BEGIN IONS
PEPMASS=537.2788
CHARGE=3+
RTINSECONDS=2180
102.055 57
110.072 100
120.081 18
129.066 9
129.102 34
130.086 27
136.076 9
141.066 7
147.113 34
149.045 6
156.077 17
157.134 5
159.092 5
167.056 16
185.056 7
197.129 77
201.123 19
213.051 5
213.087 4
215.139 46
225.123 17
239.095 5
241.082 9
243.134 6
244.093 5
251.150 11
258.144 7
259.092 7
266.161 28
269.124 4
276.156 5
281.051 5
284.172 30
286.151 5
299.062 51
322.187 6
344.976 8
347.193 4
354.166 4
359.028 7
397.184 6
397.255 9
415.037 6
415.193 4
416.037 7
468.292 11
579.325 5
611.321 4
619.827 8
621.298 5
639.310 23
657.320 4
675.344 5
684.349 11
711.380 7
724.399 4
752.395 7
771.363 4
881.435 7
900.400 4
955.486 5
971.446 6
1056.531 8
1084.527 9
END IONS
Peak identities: y1 +K (147.113), y2 +H (284.172), y3 +L (397.255), y4 +A (468.292), y6 +NE (711.380), y10^2 (619.827), y11^2 +E (684.349), b2 +EL (243.134), b5 +EER (657.320), y1-18 (129.102), y1-17 (130.086), y2-18 (266.161), y5-18 (579.325), y11-18^2 (675.344), b2-18 (225.123), b3-18 (354.166), b5-18 (639.310), b6-18 (752.395), b7-18 (881.435), a1 (102.055), a2 (215.139), int EE-18 (241.082), int EN (244.093), int LH (251.150), int EE (259.092), int ER (286.151), int ALH (322.187), int EER-18 (397.184), int EER (415.193), immonium H (110.072)
ID: ELEERLENEALHK
Estimated probability: 0.99
Intensity explained: 60% | Cleavages seen: 8 of 12 | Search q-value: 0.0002 | Species: Mus musculus | Neutral mass: 1608.815 Da | Order not shown by the fragments: E1-L2, E4-R5, L6-E7, N8-E9

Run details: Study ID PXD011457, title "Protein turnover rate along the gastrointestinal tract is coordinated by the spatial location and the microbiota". Sample origin: Mus musculus. Sample conditions: fraction: SAX fraction pH 3. The proteins were cleaved with trypsin. Precursor fragmentation: HCD.